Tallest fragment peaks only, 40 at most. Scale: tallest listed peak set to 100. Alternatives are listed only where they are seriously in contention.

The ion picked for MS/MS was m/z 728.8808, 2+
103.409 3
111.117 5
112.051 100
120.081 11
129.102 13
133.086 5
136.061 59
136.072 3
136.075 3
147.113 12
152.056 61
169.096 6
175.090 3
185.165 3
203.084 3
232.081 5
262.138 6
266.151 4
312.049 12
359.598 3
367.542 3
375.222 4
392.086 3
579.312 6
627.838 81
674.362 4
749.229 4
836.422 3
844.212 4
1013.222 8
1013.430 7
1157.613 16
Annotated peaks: 129.10: y1-H2O; 147.11: y1; 175.09: a2; 203.08: b2; 262.14: y2; 266.15: int. APP; 375.22: y3; 579.31: y11(2+); 627.84: y12(2+); 674.36: y6; 1157.61: y11
Top candidate: MAPPAMALLADLDK, 0.90
Mass error: +0.3 ppm
Share of listed intensity explained: 33%
Bonds covered: 6 of 13
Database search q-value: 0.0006
Protein: DNA gyrase subunit A (gyrA, A0A0H3C8L4)
Protein's organism: Caulobacter vibrioides
Precursor neutral mass: 1455.747 Da
Residues the ladder does not order: M1-A2, P4-L8, L9-D11

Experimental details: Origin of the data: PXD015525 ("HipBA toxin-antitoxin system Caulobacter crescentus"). Taxonomy: Caulobacter vibrioides NA1000. Sample details: strain: NA1000; material: cells; genotype: wild type; time: exponential phase; medium: PYE; extract: SCX fraction, IMAC phosphopeptide enrichment. Proteolysis: trypsin. The instrument in this experiment was Q Exactive; ions were fragmented by HCD.